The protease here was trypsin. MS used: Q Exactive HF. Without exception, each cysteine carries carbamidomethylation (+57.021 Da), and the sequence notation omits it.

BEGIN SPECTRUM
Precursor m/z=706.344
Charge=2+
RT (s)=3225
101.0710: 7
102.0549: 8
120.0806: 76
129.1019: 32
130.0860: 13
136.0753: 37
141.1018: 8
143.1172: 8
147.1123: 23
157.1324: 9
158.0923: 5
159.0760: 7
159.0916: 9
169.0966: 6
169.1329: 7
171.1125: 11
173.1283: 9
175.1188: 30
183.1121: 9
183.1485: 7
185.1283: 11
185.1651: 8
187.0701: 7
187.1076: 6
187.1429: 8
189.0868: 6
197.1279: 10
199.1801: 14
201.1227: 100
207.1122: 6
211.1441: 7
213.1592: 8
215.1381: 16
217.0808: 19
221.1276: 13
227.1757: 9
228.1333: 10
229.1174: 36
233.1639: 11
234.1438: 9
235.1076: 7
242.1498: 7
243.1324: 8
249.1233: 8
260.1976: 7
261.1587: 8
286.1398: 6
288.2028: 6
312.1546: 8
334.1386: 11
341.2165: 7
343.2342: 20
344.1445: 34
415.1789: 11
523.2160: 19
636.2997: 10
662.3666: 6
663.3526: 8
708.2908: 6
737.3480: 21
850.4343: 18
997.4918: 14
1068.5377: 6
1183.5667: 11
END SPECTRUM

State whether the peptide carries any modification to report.
No modification to report.

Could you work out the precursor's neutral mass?
1410.673 Da = 2 × (m/z − 1.00728).

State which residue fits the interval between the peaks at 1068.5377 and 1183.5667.
For a gap of 115.0290, the match is aspartate (D), with residue mass 115.0269.

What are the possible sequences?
{"DIDAFLTLCESK": "99%"}

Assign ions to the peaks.
147.1123 -> y1; 234.1438 -> y2; 523.2160 -> y4; 636.2997 -> y5; 737.3480 -> y6; 850.4343 -> y7; 997.4918 -> y8; 1068.5377 -> y9; 1183.5667 -> y10; 229.1174 -> b2; 344.1445 -> b3; 415.1789 -> b4; 129.1019 -> y1-H2O; 130.0860 -> y1-NH3; 201.1227 -> a2; 159.0760 -> internal DA-CO; 187.0701 -> internal DA; 187.1429 -> internal LT-CO; 189.0868 -> internal ES-CO; 197.1279 -> internal LT-H2O; 215.1381 -> internal LT; 217.0808 -> internal ES; 233.1639 -> internal FL-CO; 261.1587 -> internal FL; 334.1386 -> internal DAF; 102.0549 -> E immonium; 120.0806 -> F immonium

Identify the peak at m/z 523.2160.
m/z 523.2160, ion y4, the last 4 residues (CESK), charge 1+.